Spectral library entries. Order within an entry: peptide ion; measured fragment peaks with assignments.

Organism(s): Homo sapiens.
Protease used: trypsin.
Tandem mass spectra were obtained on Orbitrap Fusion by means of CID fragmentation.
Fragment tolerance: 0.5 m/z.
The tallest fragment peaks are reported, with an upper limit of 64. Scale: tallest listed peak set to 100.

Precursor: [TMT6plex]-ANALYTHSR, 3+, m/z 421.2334
136.15 7 immonium Y
175.15 5 y1
200.10 6
250.72 9 y4++
262.21 8 y2
264.24 6
272.27 5
276.18 9
300.30 4 b4++
307.77 4
312.94 5
321.36 32 y8+++
323.23 4
332.37 21 y5++
356.74 5
357.44 3
363.87 22
367.62 8
369.18 7
375.11 4
376.32 7
377.30 4
380.06 5
381.54 6
385.99 4
389.24 18
390.32 8
391.39 4
394.63 4
399.27 21 y3
400.58 15
403.24 21
404.28 15
405.86 16
406.90 9
409.15 13
410.30 11
412.51 44
414.51 6
415.37 100
416.64 4
432.38 6 b6++
440.20 4
454.99 8
456.44 5
473.30 10
485.57 4
486.31 46 b3
487.26 9 b3 M+1
489.20 3
496.14 15
500.31 37 y4
501.34 8 y4 M+1
544.30 10 b8++
553.06 9
554.08 6
564.99 5
583.37 6
599.35 35 b4
600.55 9
647.85 7
663.22 33 y5
664.26 10 y5 M+1
762.31 6
How sure: near certain, 99%

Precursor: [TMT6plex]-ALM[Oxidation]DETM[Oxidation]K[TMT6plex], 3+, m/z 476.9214
230.26 7
251.46 8
262.29 7
301.12 9 b1
312.86 20 y3++
357.60 4
368.23 4
371.39 4
376.24 31 y1
377.20 6
378.66 11
386.20 5 a2
388.67 4
390.79 8
391.72 6
403.30 7
414.24 26 b2
415.20 11
420.87 5
424.13 6
426.48 7
428.12 7
432.24 5
433.32 7
435.34 5
439.47 7
441.29 9
442.05 86
443.65 4
444.85 17 b6-H2O++
446.08 4
447.23 8
449.70 28
452.24 10
453.69 14 b6++
454.56 6
455.93 36
459.06 21
460.23 6
461.30 16
462.56 19
463.49 10
465.20 72
468.01 94
469.80 5
470.97 100 precursor-H2O+++
501.26 5
507.42 4
518.36 17 b7-H2O++
523.32 12 y2
527.33 5
529.70 10
530.73 11
539.31 21
540.39 4
561.25 9 b3
577.30 9
586.47 10
587.36 5
624.34 8 y3
636.35 5
637.76 10
652.30 4
805.28 7 b5
How sure: near certain, 99%

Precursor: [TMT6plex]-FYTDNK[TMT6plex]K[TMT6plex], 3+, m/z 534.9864
230.25 8
246.23 3
349.31 2 a1
367.28 2
376.34 4 y1
377.27 5 b1
391.03 2
415.94 3
423.58 2
424.44 95 y3++
435.40 3
443.99 2
447.91 2
472.48 2
473.31 1
481.88 3 y4++
482.73 1
485.14 1
486.45 1
493.61 4
498.58 1
499.34 34
502.73 1
504.80 1
507.93 1
508.99 2
512.20 2
513.43 3
514.31 3
515.53 1
517.43 1
519.41 6
520.44 11
523.20 2
525.95 5
529.08 9 precursor-H2O+++
540.29 2
582.89 2
600.97 1
605.27 1
606.77 2
614.09 21 y6++
623.48 8
637.11 2
641.68 2
646.84 1
680.90 1
687.57 22
689.38 1
690.42 3
691.38 2
692.32 2
693.39 3
714.06 5
714.93 7
715.98 9
723.27 80
724.72 100
737.96 1
738.87 2
755.29 2
756.26 29 b4
757.37 7 b4 M+1
823.28 4
How sure: near certain, 99%

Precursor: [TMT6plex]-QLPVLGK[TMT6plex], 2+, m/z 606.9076
230.22 10
262.31 8
330.32 8 a1
358.27 54 b1
376.28 30 y1
377.29 7 y1 M+1
393.55 13
411.06 8
421.80 7
433.31 21 y2
443.37 15 a2
471.37 60 b2
472.42 6 b2 M+1
500.11 26
504.36 12
505.48 6
540.39 5 a3
541.51 27
546.41 14 y3
547.49 5 y3 M+1
550.56 19
556.37 7
565.47 10
577.16 77
579.76 7
585.06 5
587.20 5
589.09 14
591.32 13
592.91 62
595.15 25
598.19 39 precursor-H2O++
601.60 8
614.70 12
630.35 13
639.57 5
645.42 5 y4
648.37 34
649.44 8
658.28 20
667.35 9 b4
689.31 28
690.35 7
701.31 6
712.98 8
719.34 5
742.43 100 y5
743.60 13 y5 M+1
780.79 14
809.73 10
820.27 6
821.29 7
822.75 10
831.35 10
855.59 33 y6
899.17 5
952.28 17
998.25 5
1039.08 5
1054.37 7
1055.36 13
1056.30 10
1057.38 11
1058.65 11
How sure: near certain, 99%